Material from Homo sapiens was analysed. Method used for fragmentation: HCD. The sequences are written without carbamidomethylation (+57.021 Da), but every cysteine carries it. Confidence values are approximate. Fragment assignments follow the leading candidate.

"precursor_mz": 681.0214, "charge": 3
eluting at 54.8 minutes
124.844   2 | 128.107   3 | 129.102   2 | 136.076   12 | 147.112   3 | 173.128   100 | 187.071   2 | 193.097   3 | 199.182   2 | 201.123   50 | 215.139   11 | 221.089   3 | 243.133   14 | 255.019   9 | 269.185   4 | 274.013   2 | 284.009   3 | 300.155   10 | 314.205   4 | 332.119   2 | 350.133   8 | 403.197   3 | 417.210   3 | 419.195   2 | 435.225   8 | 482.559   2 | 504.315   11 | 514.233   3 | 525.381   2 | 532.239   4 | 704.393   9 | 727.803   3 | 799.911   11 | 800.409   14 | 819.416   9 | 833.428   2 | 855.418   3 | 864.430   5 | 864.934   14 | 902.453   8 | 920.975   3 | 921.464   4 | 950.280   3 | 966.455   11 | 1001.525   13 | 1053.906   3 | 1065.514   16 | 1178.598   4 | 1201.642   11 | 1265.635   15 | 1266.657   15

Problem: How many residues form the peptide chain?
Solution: It contains 18 residues.

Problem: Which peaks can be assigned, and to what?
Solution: y1-H2O = 129.10; imm Y = 136.08; y1 = 147.11; a2 = 173.13; internal EG = 187.07; b2 = 201.12; internal IE-CO = 215.14; internal IE = 243.13; internal IEG = 300.16; b3 = 314.21; internal EGY = 350.13; y4 = 504.32; y6 = 704.39; y14^2 = 799.91; y14^2+i = 800.41; y7 = 819.42; y15-H2O^2 = 855.42; y15^2 = 864.43; y8-CH4SO = 902.45; y16^2 = 920.98; y8 = 966.46; y9-CH4SO = 1001.53; y9 = 1065.51; y10 = 1178.60; y11-CH4SO = 1201.64; y11 = 1265.64

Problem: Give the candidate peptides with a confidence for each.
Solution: SLIEGYISIVM[+15.9949]DAETQKK
Confidence in the match: 0.99

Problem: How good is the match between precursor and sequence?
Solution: The mass error is -1.2 ppm, as the calculated m/z is 681.0222.

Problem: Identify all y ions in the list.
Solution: y1, y4, y6, y7, y8, y9, y10, y11, y14, y15 and y16.

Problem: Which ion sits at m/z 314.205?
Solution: The peak at m/z 314.205 belongs to b3, i.e. the first 3 residues (SLI), charge 1+.

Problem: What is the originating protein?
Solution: Cytosolic arginine sensor for mTORC1 subunit 1 (CASTOR1, Q8WTX7), residues 231 to 248.